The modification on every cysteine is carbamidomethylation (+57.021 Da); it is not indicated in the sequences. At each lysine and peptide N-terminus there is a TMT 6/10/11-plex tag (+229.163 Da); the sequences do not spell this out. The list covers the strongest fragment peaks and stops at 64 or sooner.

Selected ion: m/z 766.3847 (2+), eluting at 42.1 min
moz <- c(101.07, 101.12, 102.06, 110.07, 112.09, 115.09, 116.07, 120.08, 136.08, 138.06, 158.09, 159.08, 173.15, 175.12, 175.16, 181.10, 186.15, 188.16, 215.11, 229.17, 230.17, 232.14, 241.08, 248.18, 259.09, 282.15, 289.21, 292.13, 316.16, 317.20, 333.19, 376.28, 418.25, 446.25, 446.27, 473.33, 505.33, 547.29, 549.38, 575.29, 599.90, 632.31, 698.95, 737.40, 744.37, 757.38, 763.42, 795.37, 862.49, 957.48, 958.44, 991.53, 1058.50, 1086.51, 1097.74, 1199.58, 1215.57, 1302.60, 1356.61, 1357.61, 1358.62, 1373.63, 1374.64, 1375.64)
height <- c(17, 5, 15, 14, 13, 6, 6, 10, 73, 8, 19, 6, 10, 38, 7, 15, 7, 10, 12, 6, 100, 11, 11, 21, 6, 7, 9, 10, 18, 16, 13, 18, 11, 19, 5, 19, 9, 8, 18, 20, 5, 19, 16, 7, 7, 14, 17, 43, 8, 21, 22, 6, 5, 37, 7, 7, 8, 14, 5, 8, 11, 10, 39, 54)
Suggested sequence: SEEGYYQITGR
Assignment confidence: very high, 99%
Modifications: only the fixed ones; Elemental formula: C64[13C]4H103N16[15N]O23; Mass error: +2.0 ppm; Backbone bonds with an ion: 10 of 10; Protein: Acetyl-coenzyme A synthetase (LOC100712210, A0A669D9B5); Organism: Oreochromis niloticus; Precursor neutral mass: 1530.755 Da
Annotation:
- 101.07: imm(Q)
- 102.06: imm(E)
- 112.09: imm(R-NH3)
- 136.08: imm(Y)
- 158.09: y1-NH3+
- 159.08: int. TG
- 175.12: y1+
- 215.11: y2-NH3+
- 230.17: whole tag
- 232.14: y2+
- 241.08: int. EE-H2O
- 259.09: int. EE
- 289.21: a1+
- 292.13: int. YQ
- 316.16: y3-NH3+
- 317.20: b1+
- 333.19: y3+
- 418.25: a2+
- 446.25: b2+
- 446.27: y4+
- 547.29: a3+
- 575.29: b3+
- 632.31: b4+
- 737.40: y6+
- 757.38: prec-H2O++
- 795.37: b5+
- 957.48: y8+
- 958.44: b6+
- 1058.50: a7+
- 1086.51: b7+
- 1199.58: b8+
- 1215.57: y10+

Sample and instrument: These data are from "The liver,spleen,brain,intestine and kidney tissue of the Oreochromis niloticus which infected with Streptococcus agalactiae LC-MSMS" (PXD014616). Sampled organism(s): Oreochromis niloticus niloticus. The sample: fraction: 5. Proteins were proteolysed with trypsin. Data were collected with HCD fragmentation on Q Exactive.